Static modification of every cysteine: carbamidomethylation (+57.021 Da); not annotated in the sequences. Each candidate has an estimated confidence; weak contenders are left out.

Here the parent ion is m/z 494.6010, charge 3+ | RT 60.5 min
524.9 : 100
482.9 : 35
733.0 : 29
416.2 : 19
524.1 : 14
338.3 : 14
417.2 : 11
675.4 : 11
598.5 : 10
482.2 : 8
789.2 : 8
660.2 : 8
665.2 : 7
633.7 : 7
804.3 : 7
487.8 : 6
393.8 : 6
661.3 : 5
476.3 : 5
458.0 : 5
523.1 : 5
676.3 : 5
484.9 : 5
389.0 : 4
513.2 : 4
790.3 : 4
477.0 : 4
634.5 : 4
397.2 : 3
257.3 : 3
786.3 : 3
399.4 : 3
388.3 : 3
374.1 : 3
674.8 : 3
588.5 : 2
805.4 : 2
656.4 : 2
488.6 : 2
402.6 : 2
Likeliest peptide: QSAFPFESGK[+6.0201]PFK[+6.0201]
Est. probability: 0.99
Could also be: none close
Modified residues: a heavy SILAC label on K10 and a heavy SILAC label on K13 | Elemental formula: C58[13C]12H100N16O19 | Calculated monoisotopic mass: 1480.7753 Da | Precursor error: +3.9 ppm | Explained intensity: 46% | Backbone bonds with an ion: 5 of 12 | Neutral mass: 1480.781 Da | Order not fixed by the main ion series: Q1-A3, P5-E7, G9-K10, P11-K13
Peak labels: y6(2+) 338.3, y3 397.2, b4-H2O 416.2, y9(2+) 524.9, y5 588.5, y10(2+) 598.5, y6 675.4, y6+i 676.3, b7-H2O 789.2, b7-H2O+i 790.3

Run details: Organism of origin: Mus musculus. Sample conditions: strain: TtT/GF; material: cultured cells; silac mix: vehicle (light) and SB431542 TGFβ receptor I inhibitor (heavy); fraction: fraction 22. Digestion was done with trypsin. The instrument was LTQ Orbitrap. Fragments were measured at unit resolution, so match them within 0.5 m/z.